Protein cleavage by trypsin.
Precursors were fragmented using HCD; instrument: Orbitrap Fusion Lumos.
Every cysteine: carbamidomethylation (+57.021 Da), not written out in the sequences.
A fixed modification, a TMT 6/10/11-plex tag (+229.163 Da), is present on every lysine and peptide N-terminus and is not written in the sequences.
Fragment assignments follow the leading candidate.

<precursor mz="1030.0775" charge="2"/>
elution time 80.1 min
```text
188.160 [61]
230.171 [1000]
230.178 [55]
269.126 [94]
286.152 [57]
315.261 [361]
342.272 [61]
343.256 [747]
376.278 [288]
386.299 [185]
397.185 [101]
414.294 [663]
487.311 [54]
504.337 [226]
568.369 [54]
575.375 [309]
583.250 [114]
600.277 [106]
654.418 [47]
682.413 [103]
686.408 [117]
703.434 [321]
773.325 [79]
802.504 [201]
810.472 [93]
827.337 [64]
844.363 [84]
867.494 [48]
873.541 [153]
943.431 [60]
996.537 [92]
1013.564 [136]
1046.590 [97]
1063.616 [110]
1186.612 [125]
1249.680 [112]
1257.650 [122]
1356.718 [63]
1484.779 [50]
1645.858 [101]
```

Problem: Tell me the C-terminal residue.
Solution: The residue is lysine (K).

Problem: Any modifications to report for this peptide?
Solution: Yes, the following: oxidation to kynurenine on W9.

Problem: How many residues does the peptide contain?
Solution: A total of 15 residues.

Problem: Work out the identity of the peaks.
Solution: 376.278 = y1, 504.337 = y2, 575.375 = y3, 703.434 = y4, 802.504 = y5, 873.541 = y6, 1063.616 = y7, 1249.680 = y9, 1645.858 = y13, 343.256 = b1, 414.294 = b2, 568.369 = b4, 682.413 = b5, 810.472 = b6, 867.494 = b7, 996.537 = b8, 1186.612 = b9, 1257.650 = b10, 1356.718 = b11, 1484.779 = b12, 487.311 = y2-NH3, 686.408 = y4-NH3, 1046.590 = y7-NH3, 315.261 = a1, 386.299 = a2, 654.418 = a5, 269.126 = internal PGN, 397.185 = internal PGNQ, 583.250 = internal PGNQGE, 230.171 = tag ion

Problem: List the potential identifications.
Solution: LAPGNQGEW(kyn)AVQAQK
How sure: 0.90

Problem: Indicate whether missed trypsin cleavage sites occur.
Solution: No.